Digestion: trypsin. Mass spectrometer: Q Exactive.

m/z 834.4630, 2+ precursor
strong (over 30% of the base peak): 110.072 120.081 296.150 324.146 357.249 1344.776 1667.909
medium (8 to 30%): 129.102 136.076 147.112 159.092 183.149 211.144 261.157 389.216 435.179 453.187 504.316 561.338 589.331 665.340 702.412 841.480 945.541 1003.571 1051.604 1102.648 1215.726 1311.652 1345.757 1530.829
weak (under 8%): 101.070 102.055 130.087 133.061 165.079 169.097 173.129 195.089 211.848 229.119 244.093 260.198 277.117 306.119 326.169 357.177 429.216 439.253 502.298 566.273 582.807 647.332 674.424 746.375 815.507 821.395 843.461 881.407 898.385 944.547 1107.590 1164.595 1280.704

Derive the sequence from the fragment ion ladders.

The precursor has m/z 834.4630 and charge 2+, which gives a neutral mass of 1666.911 Da.

Starting from water plus a proton (19.018), the y series reads from the C-terminus:
y1 147.112: +128.094 = K
y2 260.198: +113.086 = L/I
y3 357.249: +97.051 = P
y4 504.316: +147.067 = F
y5 561.338: +57.022 = G
y6 674.424: +113.086 = L/I
y ion 1003.571: +329.147 = a gap (residues unknown)
y ion 1102.648: +99.077 = V
y ion 1215.726: +113.078 = L/I
y ion 1344.776: +129.050 = E
MH+ minus the last y ion: 323.14 = possibly H + W

Take a proton (1.007) as the start and read the b series from the N-terminus:
b2 324.146: +323.139 = possibly H + W
b3 453.187: +129.041 = E
b4 566.273: +113.086 = L/I
b5 665.340: +99.067 = V
b7 881.407: +216.067 = possibly D + T, or E + S
b9 1107.590: +226.183 = maybe L/I + L/I
b10 1164.595: +57.005 = G
b11 1311.652: +147.057 = F
Step from the final b ion to the whole peptide (MH+ - H2O): 338.26 = a gap (residues unknown)

b 881.407 plus y 674.424 differs from the neutral mass plus two protons by 113.09 = L/I

Sequence with mass gaps: <gap 323.139>ELV<gap 216.067>LLGFPLK. I and L are not distinguished.

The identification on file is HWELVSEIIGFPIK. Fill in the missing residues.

HW weighs 323.138, for the gap of 323.139.
SE weighs 216.075, for the gap of 216.067.
Total: 1666.908 Da calculated, 1666.911 Da from the precursor.

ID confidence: 99%
Assignments: 147.112 [y1 +K] | 260.198 [y2 +I] | 357.249 [y3 +P] | 504.316 [y4 +F] | 561.338 [y5 +G] | 674.424 [y6 +I] | 1003.571 [y9 +SEI] | 502.298 [y9²⁺] | 1102.648 [y10 +V] | 1215.726 [y11 +L] | 1344.776 [y12 +E] | 1530.829 [y13 +W] | 324.146 [b2 +HW] | 453.187 [b3 +E] | 566.273 [b4 +L] | 665.340 [b5 +V] | 881.407 [b7 +SE] | 1107.590 [b9 +II] | 1164.595 [b10 +G] | 582.807 [b10²⁺] | 1311.652 [b11 +F] | 129.102 [y1-H2O] | 130.087 [y1-NH3] | 435.179 [b3-H2O] | 647.332 [b5-H2O] | 296.150 [a2] | 1667.909 [prec] | 183.149 [internal PI-CO] | 211.144 [internal PI] | 429.216 [internal WEL] | 102.055 [imm E] | 110.072 [imm H] | 120.081 [imm F] | 159.092 [imm W]
Likely also present: KILNSGLDPILDQFEIISIGANK (3+), giving 261.157 [y2] | 389.216 [y4] | 589.331 [y6] | 702.412 [y7] | 841.480 [b8]